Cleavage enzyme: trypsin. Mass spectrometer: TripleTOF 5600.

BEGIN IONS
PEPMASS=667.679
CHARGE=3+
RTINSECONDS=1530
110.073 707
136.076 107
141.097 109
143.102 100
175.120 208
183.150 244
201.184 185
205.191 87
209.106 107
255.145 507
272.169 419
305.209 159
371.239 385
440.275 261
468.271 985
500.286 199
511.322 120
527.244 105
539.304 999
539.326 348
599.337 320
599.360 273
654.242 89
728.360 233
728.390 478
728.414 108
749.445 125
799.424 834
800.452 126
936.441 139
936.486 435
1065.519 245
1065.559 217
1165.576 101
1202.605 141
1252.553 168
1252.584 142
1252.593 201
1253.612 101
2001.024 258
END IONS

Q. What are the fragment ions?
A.
175.120: y(1)+ +R
272.169: y(2)+ +P
371.239: y(3)+ +V
500.286: y(4)+ +E
599.360: y(5)+ +V
728.390: y(6)+ +E
799.424: y(7)+ +A
936.486: y(8)+ +H
1165.576: y(11)+ +GGD
1252.593: y(12)+ +S
468.271: b(1)+ +[iTRAQ8plex]-Y
539.304: b(2)+ +A
749.445: b(4)+ +PI
1065.559: b(8)+
1202.605: b(9)+ +H
255.145: y(2)-NH3+
440.275: a(1)+
511.322: a(2)+
2001.024: precursor+
527.244: int PISGGD
110.073: Imm-H
136.076: Imm-Y
305.209: tag ion

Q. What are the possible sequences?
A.
#1 [iTRAQ8plex]-YAPISGGDHAEVEVPR: 0.99

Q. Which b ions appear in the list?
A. b1, b2, b4, b8 and b9.

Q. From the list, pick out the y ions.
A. y1, y2, y3, y4, y5, y6, y7, y8, y11 and y12.

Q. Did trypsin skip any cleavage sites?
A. No, none.

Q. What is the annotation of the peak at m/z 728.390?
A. What appears at m/z 728.390 is y(6)+, namely the last 6 residues (EVEVPR), charge 1+.